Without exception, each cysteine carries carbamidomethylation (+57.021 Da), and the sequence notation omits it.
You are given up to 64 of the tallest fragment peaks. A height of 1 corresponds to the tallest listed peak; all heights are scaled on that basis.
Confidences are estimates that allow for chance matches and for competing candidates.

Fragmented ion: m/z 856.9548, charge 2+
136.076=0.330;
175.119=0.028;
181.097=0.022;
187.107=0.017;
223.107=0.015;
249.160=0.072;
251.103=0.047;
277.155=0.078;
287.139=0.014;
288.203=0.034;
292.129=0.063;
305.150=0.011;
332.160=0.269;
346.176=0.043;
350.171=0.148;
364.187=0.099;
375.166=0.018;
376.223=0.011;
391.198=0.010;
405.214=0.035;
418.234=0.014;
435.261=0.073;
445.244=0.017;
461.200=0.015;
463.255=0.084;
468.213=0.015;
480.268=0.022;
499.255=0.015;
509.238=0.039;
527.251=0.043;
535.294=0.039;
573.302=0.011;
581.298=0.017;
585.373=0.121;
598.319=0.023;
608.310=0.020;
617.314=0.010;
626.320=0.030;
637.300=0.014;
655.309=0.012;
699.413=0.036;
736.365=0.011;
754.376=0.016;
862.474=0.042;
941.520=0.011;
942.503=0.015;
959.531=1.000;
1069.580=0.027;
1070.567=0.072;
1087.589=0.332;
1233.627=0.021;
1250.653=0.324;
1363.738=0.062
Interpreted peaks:
136.076 → imm Y
175.119 → y1
187.107 → b2
223.107 → internal-SY-CO
249.160 → internal-YL-CO
251.103 → internal-SY
277.155 → internal-YL
288.203 → y2
292.129 → internal-YQ
332.160 → b3-H2O
346.176 → internal-SYL-H2O
350.171 → b3
364.187 → internal-SYL
375.166 → internal-PYN
405.214 → internal-LYQ
435.261 → a4
445.244 → b4-H2O
463.255 → b4
480.268 → y8^2
527.251 → internal-SYLY
535.294 → y9-H2O^2
585.373 → y5
608.310 → b5-H2O
617.314 → y10-NH3^2
626.320 → b5
699.413 → y6
736.365 → b6-H2O
754.376 → b6
862.474 → y7
941.520 → y8-H2O
942.503 → y8-NH3
959.531 → y8
1069.580 → y9-H2O
1070.567 → y9-NH3
1087.589 → y9
1233.627 → y10-NH3
1250.653 → y10
1363.738 → y11
ID: VSYLYQPYNPSILR
Assignment confidence: confident, 99%
PTMs: none | Precursor error: +1.0 ppm | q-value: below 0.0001 | Precursor neutral mass: 1711.895 Da

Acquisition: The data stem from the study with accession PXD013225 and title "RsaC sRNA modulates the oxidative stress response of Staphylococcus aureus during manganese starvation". The sample under study is from Staphylococcus aureus. Sample details: material: cytoplasmic proteins; method: label-free nanoLC-MS/MS. Digestion of the proteins employed trypsin.